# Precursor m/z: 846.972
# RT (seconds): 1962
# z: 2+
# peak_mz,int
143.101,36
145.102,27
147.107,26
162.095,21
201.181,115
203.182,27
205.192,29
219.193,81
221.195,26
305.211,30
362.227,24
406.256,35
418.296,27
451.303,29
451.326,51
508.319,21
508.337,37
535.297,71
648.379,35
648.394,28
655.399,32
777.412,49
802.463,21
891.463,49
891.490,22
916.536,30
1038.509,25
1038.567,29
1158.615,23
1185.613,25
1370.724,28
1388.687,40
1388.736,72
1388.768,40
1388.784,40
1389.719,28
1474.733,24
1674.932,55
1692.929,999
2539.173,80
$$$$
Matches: {"[iTRAQ8plex]-TELENFFGK[iTRAQ8plex]": "99%"}
Chemical formula: C64[13C]14H121N17[15N]2O22 | Monoisotopic mass: 1691.9344 Da | Share of listed intensity explained: 60% | Bond coverage: 8 of 8 | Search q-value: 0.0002 | From protein: Aldehyde dehydrogenase (Ahy_A07g033729, A0A445C9X6) | Protein's organism: Arachis hypogaea | Measured neutral mass: 1691.929 Da
Interpreted peaks: 305.211 (tag ion), 406.256 (b1), 451.326 (y1), 508.337 (y2), 535.297 (b2), 648.394 (b3), 655.399 (y3), 777.412 (b4), 802.463 (y4), 891.463 (b5), 916.536 (y5), 1158.615 (y7), 1185.613 (b7), 1692.929 (prec)

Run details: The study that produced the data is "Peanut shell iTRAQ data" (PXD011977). This sample is of Arachis hypogaea origin. Experimental condition: run type: fraction series; material: shell; extract: high-pH reversed-phase peptide fraction; itraq channels: mixed treatment conditions. The protease used was trypsin. Mass spectrometer used: TripleTOF 5600.